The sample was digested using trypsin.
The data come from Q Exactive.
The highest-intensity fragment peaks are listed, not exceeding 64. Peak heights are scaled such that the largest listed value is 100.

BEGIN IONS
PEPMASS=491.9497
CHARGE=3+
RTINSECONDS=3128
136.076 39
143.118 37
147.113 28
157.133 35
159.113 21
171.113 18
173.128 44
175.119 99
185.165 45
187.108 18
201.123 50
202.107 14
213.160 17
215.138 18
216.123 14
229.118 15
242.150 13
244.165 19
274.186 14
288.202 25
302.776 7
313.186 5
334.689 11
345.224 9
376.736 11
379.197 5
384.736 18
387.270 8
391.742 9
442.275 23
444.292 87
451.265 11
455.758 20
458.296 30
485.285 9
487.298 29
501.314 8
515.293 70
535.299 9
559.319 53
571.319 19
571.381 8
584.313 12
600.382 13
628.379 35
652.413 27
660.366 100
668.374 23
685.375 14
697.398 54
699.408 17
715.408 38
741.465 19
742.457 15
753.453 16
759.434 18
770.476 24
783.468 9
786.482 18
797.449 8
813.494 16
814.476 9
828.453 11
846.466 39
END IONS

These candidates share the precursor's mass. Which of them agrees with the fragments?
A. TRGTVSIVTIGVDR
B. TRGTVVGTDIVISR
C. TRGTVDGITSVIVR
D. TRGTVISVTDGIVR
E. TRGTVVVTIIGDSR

D. The matched b and y ions number 7 for A, 2 for B, 4 for C, 12 for D and 4 for E.

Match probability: 99%
Peaks accounted for: 175.119 y1 +R, 274.186 y2 +V, 387.270 y3 +I, 444.292 y4 +G, 559.319 y5 +D, 660.366 y6 +T, 759.434 y7 +V, 846.466 y8 +S, 515.293 b5, 628.379 b6 +I, 715.408 b7 +S, 814.476 b8 +V, 828.453 y8-H2O, 697.398 b7-H2O, 797.449 b8-NH3, 487.298 a5, 600.382 a6, 786.482 a8, 143.118 int GI-CO, 159.113 int SV-CO, 171.113 int GI, 173.128 int TV-CO, 185.165 int VI-CO, 187.108 int SV, 201.123 int TV, 213.160 int VI